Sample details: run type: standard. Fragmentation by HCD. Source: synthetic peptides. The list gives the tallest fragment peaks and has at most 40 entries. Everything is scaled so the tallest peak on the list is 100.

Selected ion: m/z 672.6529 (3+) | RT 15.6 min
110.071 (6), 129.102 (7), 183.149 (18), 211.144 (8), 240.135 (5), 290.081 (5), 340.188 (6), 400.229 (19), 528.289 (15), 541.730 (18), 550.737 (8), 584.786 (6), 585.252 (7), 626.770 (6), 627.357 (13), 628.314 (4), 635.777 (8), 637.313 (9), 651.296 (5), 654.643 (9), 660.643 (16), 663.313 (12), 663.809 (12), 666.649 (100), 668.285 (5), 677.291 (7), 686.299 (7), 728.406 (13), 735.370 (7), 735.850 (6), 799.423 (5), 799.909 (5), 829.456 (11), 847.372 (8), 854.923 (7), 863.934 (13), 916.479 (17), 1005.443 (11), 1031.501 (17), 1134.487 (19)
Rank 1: EC(cam)EKTLSHDSTTVQPQR [secure, 99%]
Mods: carbamidomethylation on C2
Elemental formula: C81H134N26O32S
Calculated monoisotopic mass: 2014.9378 Da
Mass error: -0.5 ppm
Intensity explained: 64%
Backbone bonds with an ion: 12 of 16
Observed mass: 2014.937 Da
Ions assigned:
666.649 → p-H2O+++
400.229 → y3
541.730 → b9-H2O++
1031.501 → y9
916.479 → y8
528.289 → y4
863.934 → y15++
728.406 → y6
627.357 → y5
829.456 → y7
635.777 → b11-H2O++
550.737 → b9++
585.252 → b10-H2O++
854.923 → y15-H2O++
686.299 → b12-H2O++
735.370 → y13++
584.786 → y10++
110.071 → imm H
799.423 → y14++
290.081 → b2
628.314 → y11++